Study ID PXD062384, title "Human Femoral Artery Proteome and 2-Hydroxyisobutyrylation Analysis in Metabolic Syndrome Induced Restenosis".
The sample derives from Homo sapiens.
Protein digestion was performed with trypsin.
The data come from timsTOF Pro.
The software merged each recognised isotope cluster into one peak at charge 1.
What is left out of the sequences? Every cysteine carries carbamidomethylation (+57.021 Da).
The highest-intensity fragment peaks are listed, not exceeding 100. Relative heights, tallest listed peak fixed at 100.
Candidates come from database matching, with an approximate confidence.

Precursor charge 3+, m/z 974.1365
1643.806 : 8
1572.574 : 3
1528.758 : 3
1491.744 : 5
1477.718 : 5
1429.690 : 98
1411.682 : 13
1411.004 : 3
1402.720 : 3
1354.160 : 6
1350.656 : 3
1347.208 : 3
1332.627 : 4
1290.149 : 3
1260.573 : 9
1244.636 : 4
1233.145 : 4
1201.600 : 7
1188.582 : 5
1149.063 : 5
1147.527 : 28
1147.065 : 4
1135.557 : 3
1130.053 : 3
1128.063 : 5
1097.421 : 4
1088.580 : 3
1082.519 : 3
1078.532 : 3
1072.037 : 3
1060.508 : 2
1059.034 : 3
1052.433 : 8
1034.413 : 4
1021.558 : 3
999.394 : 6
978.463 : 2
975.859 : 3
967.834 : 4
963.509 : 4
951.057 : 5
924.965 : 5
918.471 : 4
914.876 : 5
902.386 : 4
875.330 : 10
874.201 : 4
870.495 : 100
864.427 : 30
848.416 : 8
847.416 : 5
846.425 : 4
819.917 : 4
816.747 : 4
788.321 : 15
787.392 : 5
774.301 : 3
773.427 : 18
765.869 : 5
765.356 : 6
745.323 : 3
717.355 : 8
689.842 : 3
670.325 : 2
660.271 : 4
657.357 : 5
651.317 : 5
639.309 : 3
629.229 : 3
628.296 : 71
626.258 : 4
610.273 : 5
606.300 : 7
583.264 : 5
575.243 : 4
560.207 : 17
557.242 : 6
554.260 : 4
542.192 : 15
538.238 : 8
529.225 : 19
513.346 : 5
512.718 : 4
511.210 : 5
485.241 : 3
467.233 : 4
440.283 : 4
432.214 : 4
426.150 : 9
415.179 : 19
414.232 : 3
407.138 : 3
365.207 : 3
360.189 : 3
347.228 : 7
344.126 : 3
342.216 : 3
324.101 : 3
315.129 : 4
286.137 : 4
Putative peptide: (+42.01)-TAAENVCYTLINVPMDSEPPSEISLK, confident, 99%
Chemical formula: C126H202N30O45S2 | Monoisotopic mass: 2919.3882 Da | Matched intensity: 55% | Cleavages seen: 13 of 25 | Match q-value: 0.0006 | Organism: Homo sapiens | Neutral mass: 2919.388 Da | Residues the ladder does not order: T1-A3, Y8-T9, L10-N12, D16-E18, P20-I23, S24-K26
Annotation: y8 (870.495), y13 (1429.690), b6 (628.296), b10-H2O (1147.527), b4 (415.179), b5 (529.225), y7 (773.427), b7 (788.321), y13-H2O (1411.682), b11-H2O (1260.573), b9 (1052.433), y3 (347.228), y11 (1201.600), b6-H2O (610.273), b5-H2O (511.210), b13 (1491.744), b3 (286.137), internal AEN (315.129), b9-H2O (1034.413), y20^2 (1147.065), y12 (1332.627), y14 (1528.758), internal PMD (344.126), internal CY (324.101)